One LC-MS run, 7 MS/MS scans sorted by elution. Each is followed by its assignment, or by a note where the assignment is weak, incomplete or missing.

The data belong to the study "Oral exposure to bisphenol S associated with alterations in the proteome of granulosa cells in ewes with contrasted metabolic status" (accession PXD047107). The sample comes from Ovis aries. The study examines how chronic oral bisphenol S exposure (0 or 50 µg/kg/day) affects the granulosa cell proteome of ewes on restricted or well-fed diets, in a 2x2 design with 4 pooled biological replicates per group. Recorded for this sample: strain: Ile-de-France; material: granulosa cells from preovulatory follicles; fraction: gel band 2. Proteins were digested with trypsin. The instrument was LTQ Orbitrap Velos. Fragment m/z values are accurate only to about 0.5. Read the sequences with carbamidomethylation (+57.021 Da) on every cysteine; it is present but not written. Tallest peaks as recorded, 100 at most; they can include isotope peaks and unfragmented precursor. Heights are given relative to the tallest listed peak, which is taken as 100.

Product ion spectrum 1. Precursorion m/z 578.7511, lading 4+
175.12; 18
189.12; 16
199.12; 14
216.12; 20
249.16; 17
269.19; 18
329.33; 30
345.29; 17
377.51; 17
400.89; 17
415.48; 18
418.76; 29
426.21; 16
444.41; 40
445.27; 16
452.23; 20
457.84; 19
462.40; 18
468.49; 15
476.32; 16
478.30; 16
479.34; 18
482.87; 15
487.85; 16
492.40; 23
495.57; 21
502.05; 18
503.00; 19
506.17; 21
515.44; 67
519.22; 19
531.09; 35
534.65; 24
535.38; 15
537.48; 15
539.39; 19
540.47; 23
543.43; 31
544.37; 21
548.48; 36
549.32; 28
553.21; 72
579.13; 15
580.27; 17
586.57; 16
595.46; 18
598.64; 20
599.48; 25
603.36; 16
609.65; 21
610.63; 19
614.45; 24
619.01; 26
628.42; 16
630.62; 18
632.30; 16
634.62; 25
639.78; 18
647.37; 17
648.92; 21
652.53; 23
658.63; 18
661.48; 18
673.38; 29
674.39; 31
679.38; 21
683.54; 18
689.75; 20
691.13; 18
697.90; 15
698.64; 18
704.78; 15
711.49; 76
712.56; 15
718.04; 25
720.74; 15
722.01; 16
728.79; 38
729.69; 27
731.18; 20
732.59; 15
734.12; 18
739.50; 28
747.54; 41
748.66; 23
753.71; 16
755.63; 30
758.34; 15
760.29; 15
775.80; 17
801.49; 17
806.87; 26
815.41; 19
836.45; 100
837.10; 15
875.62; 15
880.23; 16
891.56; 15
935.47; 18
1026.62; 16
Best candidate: no peptide assigned

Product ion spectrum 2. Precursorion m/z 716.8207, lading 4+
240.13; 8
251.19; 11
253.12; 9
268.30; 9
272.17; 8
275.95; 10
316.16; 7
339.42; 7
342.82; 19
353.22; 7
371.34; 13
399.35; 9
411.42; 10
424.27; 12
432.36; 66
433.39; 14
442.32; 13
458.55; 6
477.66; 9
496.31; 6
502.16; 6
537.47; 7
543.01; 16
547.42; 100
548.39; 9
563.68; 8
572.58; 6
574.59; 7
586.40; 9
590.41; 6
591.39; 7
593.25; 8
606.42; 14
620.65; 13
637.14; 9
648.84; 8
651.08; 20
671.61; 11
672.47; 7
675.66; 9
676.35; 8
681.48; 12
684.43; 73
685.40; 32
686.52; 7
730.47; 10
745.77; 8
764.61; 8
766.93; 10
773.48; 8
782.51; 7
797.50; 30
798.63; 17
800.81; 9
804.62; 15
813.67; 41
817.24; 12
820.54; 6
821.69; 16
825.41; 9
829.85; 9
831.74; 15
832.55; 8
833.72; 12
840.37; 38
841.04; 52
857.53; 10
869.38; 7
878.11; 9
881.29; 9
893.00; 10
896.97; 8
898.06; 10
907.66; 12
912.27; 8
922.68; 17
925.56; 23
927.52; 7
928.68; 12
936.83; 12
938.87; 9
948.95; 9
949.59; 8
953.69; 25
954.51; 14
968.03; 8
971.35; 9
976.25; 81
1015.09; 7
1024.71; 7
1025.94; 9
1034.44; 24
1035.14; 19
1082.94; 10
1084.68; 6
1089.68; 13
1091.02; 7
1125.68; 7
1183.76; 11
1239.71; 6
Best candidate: VGQLEEQCQEPCQDTVKIHDVTGR, carrying a calcium ion in place of two protons (+37.947 Da) at an undetermined site
Conf.: 0.90
Marked peaks: 547.42 (y5), 684.43 (y6), 432.36 (y4), 813.67 (y14²⁺), 685.40 (y6+i), 797.50 (y7), 1034.44 (b17²⁺), 925.56 (y8), 342.82 (y6²⁺), 798.63 (y7+i), 433.39 (y4+i), 548.39 (y5+i), 399.35 (y7²⁺), 896.97 (y15²⁺), 316.16 (y3-NH3), 1024.71 (y9), 1091.02 (b18²⁺), 1125.68 (y10), 927.52 (b8-NH3)

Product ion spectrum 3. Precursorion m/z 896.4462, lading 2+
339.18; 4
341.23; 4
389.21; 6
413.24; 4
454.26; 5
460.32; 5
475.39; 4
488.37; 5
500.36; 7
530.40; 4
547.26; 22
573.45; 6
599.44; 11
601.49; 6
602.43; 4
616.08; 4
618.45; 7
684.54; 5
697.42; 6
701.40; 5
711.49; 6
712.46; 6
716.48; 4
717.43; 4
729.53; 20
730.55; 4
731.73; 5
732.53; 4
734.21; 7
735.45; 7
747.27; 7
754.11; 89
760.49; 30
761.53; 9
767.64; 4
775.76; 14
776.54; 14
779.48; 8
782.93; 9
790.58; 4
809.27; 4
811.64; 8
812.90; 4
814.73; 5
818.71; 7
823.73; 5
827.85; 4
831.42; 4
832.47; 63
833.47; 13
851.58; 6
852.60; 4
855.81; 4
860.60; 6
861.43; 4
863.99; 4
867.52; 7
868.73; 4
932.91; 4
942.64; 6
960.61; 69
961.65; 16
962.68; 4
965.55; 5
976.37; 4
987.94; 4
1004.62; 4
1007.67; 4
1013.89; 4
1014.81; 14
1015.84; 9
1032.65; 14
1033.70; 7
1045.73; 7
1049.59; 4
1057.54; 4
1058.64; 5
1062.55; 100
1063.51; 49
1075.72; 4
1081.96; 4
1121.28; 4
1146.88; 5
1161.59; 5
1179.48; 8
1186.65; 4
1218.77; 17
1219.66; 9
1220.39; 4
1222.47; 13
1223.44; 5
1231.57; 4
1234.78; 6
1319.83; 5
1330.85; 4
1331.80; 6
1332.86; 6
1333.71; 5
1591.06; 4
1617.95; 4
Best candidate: not identified

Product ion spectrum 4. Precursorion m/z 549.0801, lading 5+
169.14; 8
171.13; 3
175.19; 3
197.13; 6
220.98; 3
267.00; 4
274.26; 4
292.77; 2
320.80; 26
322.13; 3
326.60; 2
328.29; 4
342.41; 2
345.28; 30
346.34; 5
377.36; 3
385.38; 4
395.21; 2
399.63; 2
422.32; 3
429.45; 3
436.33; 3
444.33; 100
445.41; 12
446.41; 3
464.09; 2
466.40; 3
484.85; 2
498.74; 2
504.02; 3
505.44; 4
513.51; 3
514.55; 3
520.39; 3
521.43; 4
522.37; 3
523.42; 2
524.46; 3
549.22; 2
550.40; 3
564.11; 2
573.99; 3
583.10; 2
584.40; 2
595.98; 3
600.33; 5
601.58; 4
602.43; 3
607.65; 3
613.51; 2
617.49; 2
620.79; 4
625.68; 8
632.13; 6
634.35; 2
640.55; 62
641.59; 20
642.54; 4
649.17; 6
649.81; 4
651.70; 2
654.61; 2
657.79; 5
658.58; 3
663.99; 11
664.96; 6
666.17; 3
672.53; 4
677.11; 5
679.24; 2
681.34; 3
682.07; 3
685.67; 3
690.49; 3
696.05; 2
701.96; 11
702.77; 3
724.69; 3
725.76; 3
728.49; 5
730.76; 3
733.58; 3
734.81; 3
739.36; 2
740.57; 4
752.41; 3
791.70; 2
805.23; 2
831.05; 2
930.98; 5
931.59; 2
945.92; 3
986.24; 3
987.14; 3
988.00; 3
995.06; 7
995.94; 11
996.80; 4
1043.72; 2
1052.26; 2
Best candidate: unknown

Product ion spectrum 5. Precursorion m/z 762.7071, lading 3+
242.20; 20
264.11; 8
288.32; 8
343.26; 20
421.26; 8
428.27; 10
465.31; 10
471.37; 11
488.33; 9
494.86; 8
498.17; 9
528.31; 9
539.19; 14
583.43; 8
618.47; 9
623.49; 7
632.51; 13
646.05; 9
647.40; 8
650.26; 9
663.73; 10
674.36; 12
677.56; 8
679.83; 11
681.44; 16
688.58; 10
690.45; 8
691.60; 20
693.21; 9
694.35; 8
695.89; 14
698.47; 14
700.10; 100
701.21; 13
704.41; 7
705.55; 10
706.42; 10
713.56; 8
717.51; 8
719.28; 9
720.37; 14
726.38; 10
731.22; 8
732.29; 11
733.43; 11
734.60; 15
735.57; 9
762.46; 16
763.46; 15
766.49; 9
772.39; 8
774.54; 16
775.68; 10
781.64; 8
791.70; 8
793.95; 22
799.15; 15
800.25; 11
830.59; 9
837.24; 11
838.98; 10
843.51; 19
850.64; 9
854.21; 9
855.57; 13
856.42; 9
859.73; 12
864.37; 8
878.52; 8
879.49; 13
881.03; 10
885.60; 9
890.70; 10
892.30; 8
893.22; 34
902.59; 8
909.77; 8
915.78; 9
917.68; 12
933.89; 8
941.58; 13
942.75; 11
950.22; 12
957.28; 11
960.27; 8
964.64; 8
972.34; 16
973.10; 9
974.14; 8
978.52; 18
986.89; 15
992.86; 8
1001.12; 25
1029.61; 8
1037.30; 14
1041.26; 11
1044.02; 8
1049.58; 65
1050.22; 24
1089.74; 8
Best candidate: TSPSEVVFLDNFETNLQPAR with a sodium ion in place of a proton (+21.982 Da) (unlocalised)
Conf.: 0.90
Marked peaks: 700.10 (b7), 1049.58 (y18²⁺), 893.22 (y15²⁺), 1001.12 (y17²⁺), 793.95 (y13²⁺), 343.26 (y3), 843.51 (y14²⁺), 972.34 (b17²⁺), 698.47 (y6), 720.37 (y12²⁺), 701.21 (b7+i), 950.22 (y8), 471.37 (y4), 663.73 (y11²⁺)

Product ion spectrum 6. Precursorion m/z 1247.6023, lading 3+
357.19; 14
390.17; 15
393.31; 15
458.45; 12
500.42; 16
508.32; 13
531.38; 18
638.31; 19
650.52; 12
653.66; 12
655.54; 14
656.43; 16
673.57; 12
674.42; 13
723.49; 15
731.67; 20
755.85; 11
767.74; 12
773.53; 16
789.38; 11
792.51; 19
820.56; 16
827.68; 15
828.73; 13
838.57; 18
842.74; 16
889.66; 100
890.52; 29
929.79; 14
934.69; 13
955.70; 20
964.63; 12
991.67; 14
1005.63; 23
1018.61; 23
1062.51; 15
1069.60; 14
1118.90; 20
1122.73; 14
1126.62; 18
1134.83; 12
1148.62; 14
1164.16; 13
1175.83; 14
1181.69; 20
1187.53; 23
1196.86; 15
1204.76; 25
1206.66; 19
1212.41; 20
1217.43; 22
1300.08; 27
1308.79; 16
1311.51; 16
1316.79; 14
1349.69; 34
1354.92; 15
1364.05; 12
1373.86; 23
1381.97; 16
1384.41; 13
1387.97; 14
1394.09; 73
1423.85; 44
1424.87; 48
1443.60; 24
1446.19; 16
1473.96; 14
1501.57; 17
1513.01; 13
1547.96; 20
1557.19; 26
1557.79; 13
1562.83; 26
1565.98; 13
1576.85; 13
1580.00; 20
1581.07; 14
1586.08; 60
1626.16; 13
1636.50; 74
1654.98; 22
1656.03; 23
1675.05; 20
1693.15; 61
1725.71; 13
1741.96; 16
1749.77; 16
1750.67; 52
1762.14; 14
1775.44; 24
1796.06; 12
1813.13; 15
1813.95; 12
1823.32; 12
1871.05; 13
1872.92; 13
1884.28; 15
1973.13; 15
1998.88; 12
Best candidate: IQDLTGLDVSTAEELQVAN[Deamidated]YGVGGQYEPHFDFAR
Conf.: 0.35
Not ruled out: IQDLTGLDVSTAEELQ[Deamidated]VANYGVGGQYEPHFDFAR (confidence 0.25); IQDLTGLDVSTAEELQVANYGVGGQYEPHFDFAR picked at isotope +1 (confidence 0.15); IQDLTGLDVSTAEELQVANYGVGGQ[Deamidated]YEPHFDFAR (confidence 0.10)
Marked peaks (top candidate): 889.66 (y7), 1636.50 (y30²⁺), 1394.09 (y25²⁺), 1693.15 (y31²⁺), 1586.08 (y29²⁺ or b15), 1750.67 (y32²⁺), 1424.87 (y12+i), 1423.85 (y12), 1349.69 (y11-NH3 or y24²⁺), 890.52 (y7+i), 1300.08 (y23²⁺), 1562.83 (y14-NH3), 1443.60 (y26²⁺), 1018.61 (y8), 1675.05 (b31²⁺), 955.70 (b9), 1181.69 (y9), 1580.00 (y14), 792.51 (y6), 838.57 (b8-H2O), 1884.28 (b18), 1813.13 (b17), 393.31 (y3), 723.49 (b7-H2O), 1196.86 (b12-H2O), 1581.07 (y14+i), 655.54 (y5), 357.19 (b3), 929.79 (y16²⁺ or y25³⁺), 508.32 (y4), 1813.95 (b17+i)

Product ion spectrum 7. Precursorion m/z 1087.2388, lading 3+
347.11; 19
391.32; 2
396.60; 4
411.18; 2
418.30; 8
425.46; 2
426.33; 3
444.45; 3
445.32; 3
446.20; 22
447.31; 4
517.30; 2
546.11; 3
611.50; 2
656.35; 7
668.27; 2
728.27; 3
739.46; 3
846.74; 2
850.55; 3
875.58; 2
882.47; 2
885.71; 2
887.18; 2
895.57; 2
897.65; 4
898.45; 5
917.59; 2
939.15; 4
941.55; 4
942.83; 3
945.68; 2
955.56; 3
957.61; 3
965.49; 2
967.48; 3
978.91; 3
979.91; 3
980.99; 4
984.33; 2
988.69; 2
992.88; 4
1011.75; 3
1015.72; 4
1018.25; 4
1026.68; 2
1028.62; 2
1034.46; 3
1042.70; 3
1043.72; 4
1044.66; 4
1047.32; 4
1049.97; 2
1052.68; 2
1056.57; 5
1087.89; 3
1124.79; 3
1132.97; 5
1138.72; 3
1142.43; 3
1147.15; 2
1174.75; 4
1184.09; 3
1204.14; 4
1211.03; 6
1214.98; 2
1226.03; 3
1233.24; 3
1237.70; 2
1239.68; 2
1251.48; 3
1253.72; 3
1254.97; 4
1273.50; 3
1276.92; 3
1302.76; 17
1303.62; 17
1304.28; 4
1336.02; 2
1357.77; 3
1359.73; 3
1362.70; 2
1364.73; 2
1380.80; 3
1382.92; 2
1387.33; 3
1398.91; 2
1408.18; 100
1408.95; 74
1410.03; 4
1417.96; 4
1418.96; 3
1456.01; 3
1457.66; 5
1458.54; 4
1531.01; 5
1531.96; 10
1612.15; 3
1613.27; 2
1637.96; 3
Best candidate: AQFVPLPGSVSVEFAVAATDCIAKE[Methyl]VVDPTK
Conf.: 0.10
Not ruled out: AQFVPLPGSVSVEFAVAATDCIAKEVVD[Methyl]PTK (confidence 0.10); AQFVPLPGSVSVEFAVAATDCIAK[Methyl]EVVDPTK (confidence 0.05); AQFVPLPGSVSVEFAVAATD[Methyl]CIAKEVVDPTK (confidence 0.05); anything else (confidence 0.70)
Positional isomers that this scan does not fully resolve.
Marked peaks (top candidate): 1408.18 (y27²⁺), 446.20 (b4), 347.11 (b3), 1302.76 (y25²⁺), 656.35 (b6), 447.31 (b4+i)